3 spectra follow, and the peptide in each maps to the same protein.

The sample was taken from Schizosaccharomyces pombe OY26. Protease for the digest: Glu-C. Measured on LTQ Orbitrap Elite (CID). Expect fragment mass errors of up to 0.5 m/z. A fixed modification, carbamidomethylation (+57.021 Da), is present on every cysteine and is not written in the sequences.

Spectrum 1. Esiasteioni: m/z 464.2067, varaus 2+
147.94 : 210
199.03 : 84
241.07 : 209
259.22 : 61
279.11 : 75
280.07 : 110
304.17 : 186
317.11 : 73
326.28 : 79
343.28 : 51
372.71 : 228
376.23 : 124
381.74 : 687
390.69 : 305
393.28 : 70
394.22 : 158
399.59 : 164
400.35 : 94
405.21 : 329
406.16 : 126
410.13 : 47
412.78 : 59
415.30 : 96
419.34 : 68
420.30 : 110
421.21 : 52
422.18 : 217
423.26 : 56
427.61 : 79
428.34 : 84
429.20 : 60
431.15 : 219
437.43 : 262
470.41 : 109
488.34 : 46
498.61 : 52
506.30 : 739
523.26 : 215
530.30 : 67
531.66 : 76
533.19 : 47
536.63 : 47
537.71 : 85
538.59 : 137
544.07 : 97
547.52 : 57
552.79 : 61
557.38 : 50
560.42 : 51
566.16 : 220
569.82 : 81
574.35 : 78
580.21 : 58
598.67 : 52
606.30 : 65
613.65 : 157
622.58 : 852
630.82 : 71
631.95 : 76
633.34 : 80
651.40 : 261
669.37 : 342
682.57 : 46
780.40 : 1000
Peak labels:
ion	m/z
y2	304.17
y3	405.21
y4	506.30
y5	669.37
b2	259.22
b3	422.18
b4	523.26
b6	780.40
y4-H2O	488.34
b2-H2O	241.07
b5-H2O	606.30
a3	394.22
b6²⁺ or y6-H2O²⁺	390.69
y3 isotope	406.16
b3 isotope	423.26
Rank 1: [Acetyl]-SEYTTRE (confidence 99%)

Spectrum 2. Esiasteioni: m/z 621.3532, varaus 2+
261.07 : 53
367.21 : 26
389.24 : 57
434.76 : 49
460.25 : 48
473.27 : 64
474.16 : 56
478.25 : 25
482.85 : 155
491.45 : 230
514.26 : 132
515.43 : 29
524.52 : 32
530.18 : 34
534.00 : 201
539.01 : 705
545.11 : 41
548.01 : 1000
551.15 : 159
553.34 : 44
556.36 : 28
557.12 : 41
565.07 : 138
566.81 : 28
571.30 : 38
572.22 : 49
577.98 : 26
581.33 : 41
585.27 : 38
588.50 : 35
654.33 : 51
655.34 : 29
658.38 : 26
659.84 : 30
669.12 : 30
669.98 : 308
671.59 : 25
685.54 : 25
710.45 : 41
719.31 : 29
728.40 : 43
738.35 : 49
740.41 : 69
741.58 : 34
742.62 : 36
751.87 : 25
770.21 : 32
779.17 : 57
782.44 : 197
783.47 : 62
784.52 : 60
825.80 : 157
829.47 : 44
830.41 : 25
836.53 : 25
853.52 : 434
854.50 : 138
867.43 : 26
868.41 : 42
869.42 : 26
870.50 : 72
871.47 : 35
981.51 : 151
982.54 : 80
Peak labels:
ion	m/z
y2	261.07
y3	389.24
y4	460.25
y9²⁺	565.07
b3	367.21
b4	553.34
b5	654.33
b6	782.44
b7	853.52
b8	981.51
b8²⁺	491.45
b9²⁺	548.01
y5-NH3	571.30
b9-H2O²⁺	539.01
b6 isotope	783.47
b7 isotope	854.50
b8 isotope	982.54
Rank 1: IPRWTQAKLE (confidence 99%)

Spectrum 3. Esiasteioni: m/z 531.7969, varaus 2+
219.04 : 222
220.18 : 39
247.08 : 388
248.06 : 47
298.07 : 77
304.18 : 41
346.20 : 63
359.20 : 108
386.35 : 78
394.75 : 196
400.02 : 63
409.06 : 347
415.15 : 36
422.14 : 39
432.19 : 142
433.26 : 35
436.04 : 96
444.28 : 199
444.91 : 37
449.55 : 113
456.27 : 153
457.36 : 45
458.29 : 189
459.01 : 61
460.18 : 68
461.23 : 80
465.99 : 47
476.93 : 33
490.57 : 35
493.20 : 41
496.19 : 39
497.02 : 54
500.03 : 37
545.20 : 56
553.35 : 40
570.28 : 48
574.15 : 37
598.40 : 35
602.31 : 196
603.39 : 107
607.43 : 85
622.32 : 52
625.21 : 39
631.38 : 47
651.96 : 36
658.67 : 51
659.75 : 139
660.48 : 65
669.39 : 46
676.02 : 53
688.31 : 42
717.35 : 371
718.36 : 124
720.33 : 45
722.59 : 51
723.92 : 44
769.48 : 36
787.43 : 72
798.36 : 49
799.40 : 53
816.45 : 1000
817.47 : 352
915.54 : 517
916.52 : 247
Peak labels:
ion	m/z
y2	247.08
y3	346.20
y4	493.20
y5	607.43
y6	720.33
b4	456.27
b5	570.28
b6	717.35
b6²⁺	359.20
b7	816.45
b8	915.54
b8²⁺	458.29
b5-NH3	553.35
b7-H2O	798.36
b7-NH3	799.40
b4 isotope	457.36
b6 isotope	718.36
b7 isotope	817.47
b8 isotope	916.52
Rank 1: KTILNM[Oxidation]VVE (confidence 99%)

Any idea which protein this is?
Inorganic pyrophosphatase (ppa1, P19117).

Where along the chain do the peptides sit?
SEYTTRE (2-8), KTILNMVVE (42-50), IPRWTQAKLE (51-60).

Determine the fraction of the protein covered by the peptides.
26 of 289 residues covered (9%).